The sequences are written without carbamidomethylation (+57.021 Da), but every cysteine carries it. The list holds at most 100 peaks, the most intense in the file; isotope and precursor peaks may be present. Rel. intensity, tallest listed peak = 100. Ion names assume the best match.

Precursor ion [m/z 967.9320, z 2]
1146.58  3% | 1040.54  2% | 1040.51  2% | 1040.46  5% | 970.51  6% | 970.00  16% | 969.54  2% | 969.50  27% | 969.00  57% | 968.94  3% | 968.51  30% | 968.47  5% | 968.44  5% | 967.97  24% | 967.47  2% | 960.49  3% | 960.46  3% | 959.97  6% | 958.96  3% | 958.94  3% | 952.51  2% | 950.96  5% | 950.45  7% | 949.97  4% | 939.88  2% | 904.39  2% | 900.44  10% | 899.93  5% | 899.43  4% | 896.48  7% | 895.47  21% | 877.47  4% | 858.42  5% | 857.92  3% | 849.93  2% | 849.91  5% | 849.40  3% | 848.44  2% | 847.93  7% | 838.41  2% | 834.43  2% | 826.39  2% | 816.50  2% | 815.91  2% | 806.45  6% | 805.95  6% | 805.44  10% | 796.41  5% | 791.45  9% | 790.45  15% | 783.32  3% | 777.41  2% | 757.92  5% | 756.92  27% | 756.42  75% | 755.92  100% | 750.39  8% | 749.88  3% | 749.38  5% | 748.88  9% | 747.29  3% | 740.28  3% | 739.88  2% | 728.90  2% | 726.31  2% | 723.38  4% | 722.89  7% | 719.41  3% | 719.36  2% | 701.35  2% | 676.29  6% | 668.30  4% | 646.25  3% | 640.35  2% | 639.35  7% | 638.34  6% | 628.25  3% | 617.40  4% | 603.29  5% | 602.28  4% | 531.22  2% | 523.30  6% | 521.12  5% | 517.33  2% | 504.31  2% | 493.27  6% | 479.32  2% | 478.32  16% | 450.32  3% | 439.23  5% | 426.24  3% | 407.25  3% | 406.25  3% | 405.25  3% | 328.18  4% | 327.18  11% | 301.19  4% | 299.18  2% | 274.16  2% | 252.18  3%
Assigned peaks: 895.47 (b8), 478.32 (b4), 748.88 (b14^2), 638.34 (b5), 1040.46 (y10), 439.23 (y4), 796.41 (b7), 877.47 (b8-18), 668.30 (y6), 783.32 (y7), 450.32 (a4), 479.32 (b4 isotope), 952.51 (b9)
Potential peptides:
* HLNICGTVGSIDNDMSTT (secure)
Elemental formula: C77H127N23O31S2; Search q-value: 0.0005; Peptide ends: one end was not made by the enzyme

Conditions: Species sampled: Saccharomyces cerevisiae. Experimental condition: strain: BY4741; material: isolated vacuoles; genotype: vps35 deletion; time: stationary phase. Enzyme: trypsin. Fragment m/z values are accurate only to about 0.5.